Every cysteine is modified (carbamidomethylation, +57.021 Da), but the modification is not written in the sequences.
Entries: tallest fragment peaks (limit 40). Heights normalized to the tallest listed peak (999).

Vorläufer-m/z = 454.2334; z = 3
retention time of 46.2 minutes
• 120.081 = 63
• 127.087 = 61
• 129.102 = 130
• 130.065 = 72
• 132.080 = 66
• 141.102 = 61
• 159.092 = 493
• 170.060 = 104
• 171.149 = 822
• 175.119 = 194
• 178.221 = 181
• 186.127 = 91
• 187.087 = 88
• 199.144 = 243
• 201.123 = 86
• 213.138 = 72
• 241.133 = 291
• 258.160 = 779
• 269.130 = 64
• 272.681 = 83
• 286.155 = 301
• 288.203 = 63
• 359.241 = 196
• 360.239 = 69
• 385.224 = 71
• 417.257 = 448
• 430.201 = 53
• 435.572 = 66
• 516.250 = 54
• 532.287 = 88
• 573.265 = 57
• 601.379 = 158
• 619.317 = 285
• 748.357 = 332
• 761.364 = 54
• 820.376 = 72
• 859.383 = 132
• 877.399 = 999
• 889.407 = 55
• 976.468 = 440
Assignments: 175.119 y1 +R, 417.257 y2 +K[+114.0429], 532.287 y3 +D, 619.317 y4 +S, 748.357 y5 +E, 877.399 y6 +E, 976.468 y7 +V, 199.144 b2 +VV, 385.224 b3 +W, 859.383 y6-H2O, 430.201 y6-H2O++, 573.265 y8-NH3++, 171.149 a2, 258.160 internal-VW-CO, 286.155 internal-VW, 159.092 W immonium
Proposed peptide: VVWVEESDK[+114.0429]R
Match confidence: 99%
Next best: n/a
Mods: a diglycine remnant of ubiquitin on K9
Chemical formula: C59H93N17O20
Monoisotopic mass: 1359.6783 Da
Intensity explained: 71%
Species: Homo sapiens
Neutral mass: 1359.678 Da

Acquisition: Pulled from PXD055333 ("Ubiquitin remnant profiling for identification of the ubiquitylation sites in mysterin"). Sample from Homo sapiens. Recorded for this sample: strain: HEK293T; material: cells; genotype: mysterin wild type overexpression; extract: K-ε-GG ubiquitin remnant peptide enrichment. Proteins were proteolysed with trypsin. Fragmentation: HCD; instrument: Orbitrap Fusion Lumos.